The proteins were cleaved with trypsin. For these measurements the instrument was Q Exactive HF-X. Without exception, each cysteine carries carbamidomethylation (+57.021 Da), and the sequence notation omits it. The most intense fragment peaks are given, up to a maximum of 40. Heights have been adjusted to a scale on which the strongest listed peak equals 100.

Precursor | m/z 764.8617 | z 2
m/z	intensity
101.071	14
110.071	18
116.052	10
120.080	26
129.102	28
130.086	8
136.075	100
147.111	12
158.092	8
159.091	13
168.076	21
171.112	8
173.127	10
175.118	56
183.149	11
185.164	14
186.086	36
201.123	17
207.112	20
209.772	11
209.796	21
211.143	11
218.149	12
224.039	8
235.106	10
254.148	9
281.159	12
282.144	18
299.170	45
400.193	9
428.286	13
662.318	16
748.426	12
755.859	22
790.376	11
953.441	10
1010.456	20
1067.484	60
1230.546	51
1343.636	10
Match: QGIYGGYQSWVDR (99%)
PTMs: none
Chemical formula: C69H97N19O21
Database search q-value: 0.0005
Peak annotations: 101.071 is a1; 136.075 is immonium Y; 158.092 is a2; 159.091 is immonium W; 168.076 is b2-H2O; 171.112 is internal GI; 175.118 is y1; 186.086 is b2; 281.159 is b3-H2O; 282.144 is b3-NH3; 299.170 is b3; 662.318 is y5; 755.859 is parent-H2O^2; 790.376 is y6; 953.441 is y7; 1010.456 is y8; 1067.484 is y9; 1230.546 is y10; 1343.636 is y11